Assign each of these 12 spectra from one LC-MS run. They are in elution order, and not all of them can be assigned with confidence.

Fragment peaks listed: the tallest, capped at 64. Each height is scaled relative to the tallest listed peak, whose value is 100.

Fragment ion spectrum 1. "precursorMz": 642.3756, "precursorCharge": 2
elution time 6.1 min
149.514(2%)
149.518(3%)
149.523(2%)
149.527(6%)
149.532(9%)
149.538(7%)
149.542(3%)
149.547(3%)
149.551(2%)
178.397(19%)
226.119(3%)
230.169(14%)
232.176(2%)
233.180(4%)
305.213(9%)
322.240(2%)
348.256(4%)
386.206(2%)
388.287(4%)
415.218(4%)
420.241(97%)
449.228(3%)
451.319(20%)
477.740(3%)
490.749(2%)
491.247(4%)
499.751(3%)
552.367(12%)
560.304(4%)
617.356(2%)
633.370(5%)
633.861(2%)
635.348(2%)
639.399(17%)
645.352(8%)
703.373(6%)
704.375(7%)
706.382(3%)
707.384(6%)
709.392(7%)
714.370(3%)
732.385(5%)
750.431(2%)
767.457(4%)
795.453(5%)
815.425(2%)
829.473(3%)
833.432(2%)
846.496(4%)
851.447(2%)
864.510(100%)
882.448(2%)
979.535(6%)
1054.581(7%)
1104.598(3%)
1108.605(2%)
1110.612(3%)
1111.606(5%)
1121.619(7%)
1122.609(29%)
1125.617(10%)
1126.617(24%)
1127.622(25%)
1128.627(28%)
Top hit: [+304.2071]-DPTGGTK[+304.2071] - 0.30
Peak annotations:
305.213	tag ion
420.241	b1
451.319	y1
552.367	y2
633.370	prec-H2O(2+)
633.861	prec-NH3(2+)
714.370	b5-H2O
732.385	b5
750.431	y5-NH3
767.457	y5
815.425	b6-H2O
833.432	b6
846.496	y6-H2O
864.510	y6

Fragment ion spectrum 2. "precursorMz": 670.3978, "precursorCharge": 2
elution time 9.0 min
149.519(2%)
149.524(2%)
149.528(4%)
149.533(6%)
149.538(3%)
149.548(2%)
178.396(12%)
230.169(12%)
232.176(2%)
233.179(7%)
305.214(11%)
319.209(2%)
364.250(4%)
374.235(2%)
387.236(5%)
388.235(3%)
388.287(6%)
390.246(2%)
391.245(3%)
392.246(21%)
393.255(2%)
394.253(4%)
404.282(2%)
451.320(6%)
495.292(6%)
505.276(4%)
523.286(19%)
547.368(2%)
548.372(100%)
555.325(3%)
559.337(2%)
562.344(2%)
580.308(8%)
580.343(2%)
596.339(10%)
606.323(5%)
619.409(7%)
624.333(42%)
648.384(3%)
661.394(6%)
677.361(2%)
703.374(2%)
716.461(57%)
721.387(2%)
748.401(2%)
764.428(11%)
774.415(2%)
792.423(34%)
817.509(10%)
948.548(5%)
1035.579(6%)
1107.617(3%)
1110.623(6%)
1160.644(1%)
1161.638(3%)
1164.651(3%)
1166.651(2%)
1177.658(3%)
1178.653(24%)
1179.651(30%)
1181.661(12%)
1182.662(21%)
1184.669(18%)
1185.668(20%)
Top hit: none found

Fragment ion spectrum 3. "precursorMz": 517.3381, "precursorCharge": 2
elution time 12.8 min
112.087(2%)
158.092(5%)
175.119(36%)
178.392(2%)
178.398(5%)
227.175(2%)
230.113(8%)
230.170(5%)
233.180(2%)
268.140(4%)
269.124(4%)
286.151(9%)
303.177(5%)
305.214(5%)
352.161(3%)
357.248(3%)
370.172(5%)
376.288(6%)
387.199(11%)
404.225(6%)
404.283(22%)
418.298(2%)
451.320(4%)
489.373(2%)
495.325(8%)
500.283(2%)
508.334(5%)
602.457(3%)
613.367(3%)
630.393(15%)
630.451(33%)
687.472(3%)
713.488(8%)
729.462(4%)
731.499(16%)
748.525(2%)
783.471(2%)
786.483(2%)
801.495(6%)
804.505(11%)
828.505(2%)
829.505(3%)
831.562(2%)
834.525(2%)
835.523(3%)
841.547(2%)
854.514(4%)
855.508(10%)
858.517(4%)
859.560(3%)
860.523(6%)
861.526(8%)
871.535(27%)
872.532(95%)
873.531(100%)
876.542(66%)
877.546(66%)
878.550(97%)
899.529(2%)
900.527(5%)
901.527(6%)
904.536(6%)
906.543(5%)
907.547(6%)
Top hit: no confident match

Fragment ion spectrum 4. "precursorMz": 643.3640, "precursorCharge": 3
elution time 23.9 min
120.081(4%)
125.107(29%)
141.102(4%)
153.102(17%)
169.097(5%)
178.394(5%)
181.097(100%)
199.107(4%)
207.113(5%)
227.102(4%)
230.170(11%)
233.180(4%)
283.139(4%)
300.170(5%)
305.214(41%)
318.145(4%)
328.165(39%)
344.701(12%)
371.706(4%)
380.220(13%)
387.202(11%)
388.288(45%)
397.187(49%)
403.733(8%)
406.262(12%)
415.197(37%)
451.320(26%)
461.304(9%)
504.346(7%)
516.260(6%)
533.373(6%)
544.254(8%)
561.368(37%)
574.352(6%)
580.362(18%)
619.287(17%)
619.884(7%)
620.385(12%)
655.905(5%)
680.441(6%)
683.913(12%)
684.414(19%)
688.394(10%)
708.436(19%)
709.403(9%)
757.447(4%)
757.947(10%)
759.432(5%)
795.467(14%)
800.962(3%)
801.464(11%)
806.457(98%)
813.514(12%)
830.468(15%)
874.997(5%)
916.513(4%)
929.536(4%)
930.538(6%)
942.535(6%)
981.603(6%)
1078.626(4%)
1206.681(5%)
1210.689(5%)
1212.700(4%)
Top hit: unidentified

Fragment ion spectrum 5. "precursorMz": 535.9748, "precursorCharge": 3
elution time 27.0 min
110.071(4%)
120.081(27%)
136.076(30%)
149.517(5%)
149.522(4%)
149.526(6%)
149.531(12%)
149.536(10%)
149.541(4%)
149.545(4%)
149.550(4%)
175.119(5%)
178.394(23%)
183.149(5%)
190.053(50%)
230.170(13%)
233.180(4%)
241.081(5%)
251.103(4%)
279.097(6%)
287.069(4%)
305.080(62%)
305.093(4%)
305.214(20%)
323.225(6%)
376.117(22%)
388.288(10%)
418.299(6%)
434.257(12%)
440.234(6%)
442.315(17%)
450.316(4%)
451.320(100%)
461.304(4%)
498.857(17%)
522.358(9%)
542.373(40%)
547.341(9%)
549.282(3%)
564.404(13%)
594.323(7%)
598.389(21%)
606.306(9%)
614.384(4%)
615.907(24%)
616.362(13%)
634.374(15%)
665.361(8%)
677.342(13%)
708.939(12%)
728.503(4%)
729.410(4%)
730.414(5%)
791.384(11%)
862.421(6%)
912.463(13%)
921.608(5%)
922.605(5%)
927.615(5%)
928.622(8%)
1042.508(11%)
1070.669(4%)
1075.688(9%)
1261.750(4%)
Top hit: [+42.0106]-M[+15.9949]DAFSLK[+304.2071]K[+304.2071] - 0.80
Peak annotations:
120.081	F immonium
190.053	b1
241.081	b2-CH4SO
287.069	b2-H2O
305.080	b2
305.214	tag ion
376.117	b3
442.315	y2(2+)
451.320	y1
498.857	y3(2+)
542.373	y4(2+)
615.907	y5(2+)
708.939	y7(2+)

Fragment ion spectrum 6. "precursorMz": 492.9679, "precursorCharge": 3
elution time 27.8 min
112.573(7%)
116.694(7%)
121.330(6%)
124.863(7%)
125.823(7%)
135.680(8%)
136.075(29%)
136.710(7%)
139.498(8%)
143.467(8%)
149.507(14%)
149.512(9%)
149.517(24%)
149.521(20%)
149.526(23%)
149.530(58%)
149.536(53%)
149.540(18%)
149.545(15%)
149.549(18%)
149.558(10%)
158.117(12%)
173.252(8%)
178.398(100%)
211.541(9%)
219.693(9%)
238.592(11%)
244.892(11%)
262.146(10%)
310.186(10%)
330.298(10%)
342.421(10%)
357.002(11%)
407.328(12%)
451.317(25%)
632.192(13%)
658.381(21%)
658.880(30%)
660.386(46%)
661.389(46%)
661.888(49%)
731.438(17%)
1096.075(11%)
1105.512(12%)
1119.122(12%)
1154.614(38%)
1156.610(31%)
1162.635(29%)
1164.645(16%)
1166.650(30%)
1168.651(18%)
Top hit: no confident match

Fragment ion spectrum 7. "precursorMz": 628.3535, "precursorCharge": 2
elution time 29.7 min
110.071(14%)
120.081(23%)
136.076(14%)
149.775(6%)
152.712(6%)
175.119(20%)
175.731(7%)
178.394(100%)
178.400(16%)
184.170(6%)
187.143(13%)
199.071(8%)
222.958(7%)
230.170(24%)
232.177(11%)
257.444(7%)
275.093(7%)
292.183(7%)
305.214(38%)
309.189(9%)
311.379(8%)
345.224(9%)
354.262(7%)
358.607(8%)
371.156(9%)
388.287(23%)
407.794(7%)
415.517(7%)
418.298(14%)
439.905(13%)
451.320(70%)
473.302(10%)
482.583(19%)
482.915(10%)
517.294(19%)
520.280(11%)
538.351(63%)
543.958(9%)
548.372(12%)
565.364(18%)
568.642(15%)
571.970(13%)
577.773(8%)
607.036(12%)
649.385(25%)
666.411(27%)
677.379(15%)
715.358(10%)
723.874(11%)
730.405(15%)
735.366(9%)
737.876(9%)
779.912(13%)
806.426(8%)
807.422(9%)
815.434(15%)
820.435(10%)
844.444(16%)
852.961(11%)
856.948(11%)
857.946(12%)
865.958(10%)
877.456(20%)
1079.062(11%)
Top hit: no reliable match

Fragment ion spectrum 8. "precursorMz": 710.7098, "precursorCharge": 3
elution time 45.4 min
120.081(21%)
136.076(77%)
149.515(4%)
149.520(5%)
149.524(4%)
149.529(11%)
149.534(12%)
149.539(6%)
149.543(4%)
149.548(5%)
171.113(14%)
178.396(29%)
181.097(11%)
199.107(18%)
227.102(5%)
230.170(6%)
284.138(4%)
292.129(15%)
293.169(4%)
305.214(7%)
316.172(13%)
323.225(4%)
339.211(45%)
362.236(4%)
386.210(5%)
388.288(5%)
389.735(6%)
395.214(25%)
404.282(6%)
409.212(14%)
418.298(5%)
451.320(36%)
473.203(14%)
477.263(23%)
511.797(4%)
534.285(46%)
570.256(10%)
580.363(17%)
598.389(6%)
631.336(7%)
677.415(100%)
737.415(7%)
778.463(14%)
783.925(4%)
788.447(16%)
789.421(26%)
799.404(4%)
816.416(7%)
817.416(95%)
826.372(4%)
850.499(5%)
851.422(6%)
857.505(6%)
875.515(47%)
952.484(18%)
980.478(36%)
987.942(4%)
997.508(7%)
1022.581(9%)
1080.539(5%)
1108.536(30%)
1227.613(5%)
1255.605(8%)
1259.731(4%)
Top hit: no reliable match

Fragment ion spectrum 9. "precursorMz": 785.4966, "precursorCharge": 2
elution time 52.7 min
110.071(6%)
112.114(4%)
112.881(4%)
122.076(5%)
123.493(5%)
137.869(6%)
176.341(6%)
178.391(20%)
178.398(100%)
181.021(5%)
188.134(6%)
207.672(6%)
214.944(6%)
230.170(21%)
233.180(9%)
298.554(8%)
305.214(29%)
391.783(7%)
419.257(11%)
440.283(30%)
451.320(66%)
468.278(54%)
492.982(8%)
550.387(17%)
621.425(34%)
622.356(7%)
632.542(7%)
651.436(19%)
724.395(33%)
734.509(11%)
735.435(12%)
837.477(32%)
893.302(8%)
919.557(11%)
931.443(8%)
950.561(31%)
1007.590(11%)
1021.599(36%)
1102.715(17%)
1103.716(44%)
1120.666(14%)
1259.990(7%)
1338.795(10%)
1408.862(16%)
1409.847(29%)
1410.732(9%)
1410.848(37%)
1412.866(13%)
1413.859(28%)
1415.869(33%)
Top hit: [+304.2071]-YPGLLASIK[+304.2071] - 0.55
Peak annotations:
305.214	tag ion
440.283	a1
451.320	y1
468.278	b1
622.356	b3
651.436	y3
735.435	b4
919.557	b6
1102.715	y8

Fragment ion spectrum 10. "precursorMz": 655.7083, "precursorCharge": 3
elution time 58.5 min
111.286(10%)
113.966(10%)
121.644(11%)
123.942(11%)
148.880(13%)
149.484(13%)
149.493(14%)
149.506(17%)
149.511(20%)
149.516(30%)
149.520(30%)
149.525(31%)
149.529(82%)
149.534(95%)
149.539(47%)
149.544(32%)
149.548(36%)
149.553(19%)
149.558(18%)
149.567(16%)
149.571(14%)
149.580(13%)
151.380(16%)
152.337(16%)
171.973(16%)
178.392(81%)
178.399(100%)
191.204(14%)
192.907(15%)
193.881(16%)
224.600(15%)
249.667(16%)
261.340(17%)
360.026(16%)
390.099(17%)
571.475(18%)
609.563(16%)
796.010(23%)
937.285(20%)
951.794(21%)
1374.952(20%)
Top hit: unassigned

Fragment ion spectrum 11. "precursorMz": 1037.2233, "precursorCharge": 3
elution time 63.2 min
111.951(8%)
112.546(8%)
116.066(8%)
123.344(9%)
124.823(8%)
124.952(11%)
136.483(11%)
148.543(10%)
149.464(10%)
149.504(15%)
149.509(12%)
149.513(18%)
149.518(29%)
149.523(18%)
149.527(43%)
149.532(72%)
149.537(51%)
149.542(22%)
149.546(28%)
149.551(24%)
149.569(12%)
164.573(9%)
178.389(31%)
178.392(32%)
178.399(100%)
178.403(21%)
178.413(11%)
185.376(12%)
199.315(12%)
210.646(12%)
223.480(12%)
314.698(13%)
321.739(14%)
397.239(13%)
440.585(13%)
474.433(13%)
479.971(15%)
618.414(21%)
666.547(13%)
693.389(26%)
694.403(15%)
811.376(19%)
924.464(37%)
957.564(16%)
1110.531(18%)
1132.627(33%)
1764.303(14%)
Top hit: unassigned

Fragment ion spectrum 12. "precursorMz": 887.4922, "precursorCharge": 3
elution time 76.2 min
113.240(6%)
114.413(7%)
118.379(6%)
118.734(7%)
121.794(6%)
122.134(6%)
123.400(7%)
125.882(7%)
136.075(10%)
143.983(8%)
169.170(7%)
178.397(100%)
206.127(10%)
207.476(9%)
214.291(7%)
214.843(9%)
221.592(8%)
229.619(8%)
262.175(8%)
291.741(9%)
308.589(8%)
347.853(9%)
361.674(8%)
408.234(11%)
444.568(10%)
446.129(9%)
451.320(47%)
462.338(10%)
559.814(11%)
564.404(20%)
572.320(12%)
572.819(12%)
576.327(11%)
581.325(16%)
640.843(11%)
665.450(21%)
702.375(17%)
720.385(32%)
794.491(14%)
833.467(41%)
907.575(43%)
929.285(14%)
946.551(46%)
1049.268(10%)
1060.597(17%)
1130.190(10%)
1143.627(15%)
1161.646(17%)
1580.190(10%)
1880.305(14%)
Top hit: [+304.2071]-GDVGSLLNTYNDTVIETLK[+304.2071] - 0.99
Mods: a TMTpro tag on the N-terminus and a TMTpro tag on K19; Matched intensity: 46%; Cleavages seen: 11 of 18
Peak annotations:
136.075	Y immonium
451.320	y1
564.404	y2
576.327	b3
665.450	y3
702.375	b5-H2O
720.385	b5
794.491	y4
833.467	b6
907.575	y5
946.551	b7
1060.597	b8
1143.627	b9-H2O
1161.646	b9

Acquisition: The sample was prepared from Saccharomyces cerevisiae. Cells harvested by centrifugation, rinsed with 20% TCA, digested, TMT-labelled and multiplexed; proteome and phosphopeptide-enriched fractions analysed on Orbitrap Fusion Lumos and Orbitrap Eclipse. Conditions of this sample: strain: W303; material: cells; genotype: wild type; medium: YEPD (yeast extract, peptone, glucose); method: TMT isobaric labelling. Peptides were produced with trypsin as the protease. Peptide fragmentation: HCD.